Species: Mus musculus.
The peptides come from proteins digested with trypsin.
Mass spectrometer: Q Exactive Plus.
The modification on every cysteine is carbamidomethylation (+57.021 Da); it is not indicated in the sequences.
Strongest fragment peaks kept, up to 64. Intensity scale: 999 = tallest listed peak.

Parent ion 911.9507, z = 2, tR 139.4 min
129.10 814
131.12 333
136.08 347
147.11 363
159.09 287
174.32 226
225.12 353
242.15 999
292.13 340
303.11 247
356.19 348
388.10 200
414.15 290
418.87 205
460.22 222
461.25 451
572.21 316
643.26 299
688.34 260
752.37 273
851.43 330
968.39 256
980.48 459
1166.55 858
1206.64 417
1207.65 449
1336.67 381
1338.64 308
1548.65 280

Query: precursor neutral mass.
Evaluating 2 × (m/z − 1.00728) gives 1821.887 Da.

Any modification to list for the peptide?
Modifications to report: none.

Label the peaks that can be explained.
147.11 y1 +K, 461.25 y3 +WQ, 752.37 y5 +YQ, 851.43 y6 +V, 980.48 y7 +E, 1166.55 y8 +W, 1336.67 y10 +GL, 242.15 b2 +IQ, 356.19 b3 +N, 129.10 y1-18, 225.12 b2-17, 292.13 int. YQ, 303.11 int. NMG, 136.08 imm(Y), 159.09 imm(W)

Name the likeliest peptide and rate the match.
IQNMGLWEVYQWQK [99%]

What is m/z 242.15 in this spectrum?
The peak at m/z 242.15 is the ion b2, which here means the first 2 residues (IQ), charge 1+.